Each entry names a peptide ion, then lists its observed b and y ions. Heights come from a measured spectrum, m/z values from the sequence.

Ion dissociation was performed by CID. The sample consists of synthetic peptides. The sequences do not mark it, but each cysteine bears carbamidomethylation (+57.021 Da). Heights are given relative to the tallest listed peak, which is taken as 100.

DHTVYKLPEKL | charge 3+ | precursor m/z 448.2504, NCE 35
peak_mz:132.102; h:2; annotation:y1 / peak_mz:227.108; h:5; annotation:b4²⁺ / peak_mz:243.650; h:16; annotation:y4²⁺ / peak_mz:253.093; h:22; annotation:b2 / peak_mz:260.197; h:9; annotation:y2 / peak_mz:300.192; h:30; annotation:y5²⁺ /
peak_mz:354.141; h:6; annotation:b3 / peak_mz:364.239; h:3; annotation:y6²⁺ / peak_mz:372.687; h:2; annotation:b6²⁺ / peak_mz:389.239; h:3; annotation:y3 / peak_mz:453.209; h:6; annotation:b4 / peak_mz:486.292; h:100; annotation:y4 /
peak_mz:495.305; h:4; annotation:y8²⁺ / peak_mz:542.277; h:6; annotation:b9²⁺ / peak_mz:545.829; h:39; annotation:y9²⁺ / peak_mz:599.376; h:23; annotation:y5 / peak_mz:606.325; h:29; annotation:b10²⁺ / peak_mz:616.273; h:25; annotation:b5 /
peak_mz:727.471; h:4; annotation:y6 / peak_mz:744.367; h:12; annotation:b6 / peak_mz:857.452; h:3; annotation:b7 / peak_mz:890.535; h:2; annotation:y7

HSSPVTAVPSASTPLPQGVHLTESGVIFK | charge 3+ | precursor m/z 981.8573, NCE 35
peak_mz:294.181; h:3; annotation:y2 / peak_mz:407.265; h:3; annotation:y3 / peak_mz:508.251; h:2; annotation:b5 / peak_mz:563.355; h:2; annotation:y5 / peak_mz:565.814; h:3; annotation:y10²⁺ / peak_mz:609.299; h:1; annotation:b6 /
peak_mz:643.859; h:4; annotation:y12²⁺ / peak_mz:650.387; h:4; annotation:y6 / peak_mz:680.336; h:5; annotation:b7 / peak_mz:756.414; h:40; annotation:y14²⁺ / peak_mz:779.430; h:37; annotation:y7 / peak_mz:857.942; h:2; annotation:b18²⁺ /
peak_mz:861.483; h:26; annotation:y16²⁺ / peak_mz:876.457; h:2; annotation:b9 / peak_mz:880.477; h:9; annotation:y8 / peak_mz:907.476; h:4; annotation:b19²⁺ / peak_mz:912.007; h:6; annotation:y17²⁺ / peak_mz:955.523; h:5; annotation:y18²⁺ /
peak_mz:963.489; h:16; annotation:b10 / peak_mz:991.041; h:1; annotation:y19²⁺ / peak_mz:993.562; h:6; annotation:y9 / peak_mz:1032.547; h:4; annotation:b21²⁺ / peak_mz:1034.526; h:5; annotation:b11 / peak_mz:1083.084; h:100; annotation:y21²⁺ /
peak_mz:1121.559; h:3; annotation:b12 / peak_mz:1130.620; h:15; annotation:y10 / peak_mz:1132.618; h:11; annotation:y22²⁺ / peak_mz:1147.592; h:7; annotation:b23²⁺ / peak_mz:1168.136; h:8; annotation:y23²⁺ / peak_mz:1218.660; h:7; annotation:y24²⁺ /
peak_mz:1219.619; h:7; annotation:b25²⁺ / peak_mz:1222.606; h:9; annotation:b13 / peak_mz:1229.689; h:2; annotation:y11 / peak_mz:1268.194; h:1; annotation:y25²⁺ / peak_mz:1269.153; h:9; annotation:b26²⁺ / peak_mz:1286.710; h:5; annotation:y12 /
peak_mz:1316.721; h:48; annotation:y26²⁺ / peak_mz:1325.695; h:14; annotation:b27²⁺ / peak_mz:1360.237; h:30; annotation:y27²⁺ / peak_mz:1399.230; h:3; annotation:b28²⁺ / peak_mz:1403.753; h:8; annotation:y28²⁺ / peak_mz:1414.769; h:3; annotation:y13 /
peak_mz:1432.743; h:15; annotation:b15 / peak_mz:1511.822; h:19; annotation:y14 / peak_mz:1624.906; h:2; annotation:y15 / peak_mz:1657.854; h:1; annotation:b17 / peak_mz:1721.958; h:11; annotation:y16 / peak_mz:1813.944; h:2; annotation:b19 /
peak_mz:1910.038; h:2; annotation:y18

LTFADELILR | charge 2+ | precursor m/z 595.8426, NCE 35
peak_mz:175.119; h:4; annotation:y1 / peak_mz:215.139; h:16; annotation:b2 / peak_mz:288.203; h:23; annotation:y2 / peak_mz:362.207; h:4; annotation:b3 / peak_mz:401.287; h:27; annotation:y3 / peak_mz:415.243; h:2; annotation:y7²⁺ /
peak_mz:433.245; h:12; annotation:b4 / peak_mz:488.777; h:59; annotation:y8²⁺ / peak_mz:514.371; h:16; annotation:y4 / peak_mz:539.301; h:11; annotation:y9²⁺ / peak_mz:548.271; h:8; annotation:b5 / peak_mz:643.414; h:17; annotation:y5 /
peak_mz:677.314; h:5; annotation:b6 / peak_mz:758.441; h:52; annotation:y6 / peak_mz:790.398; h:11; annotation:b7 / peak_mz:829.478; h:44; annotation:y7 / peak_mz:903.482; h:12; annotation:b8 / peak_mz:976.546; h:100; annotation:y8 /
peak_mz:1016.566; h:8; annotation:b9 / peak_mz:1077.594; h:5; annotation:y9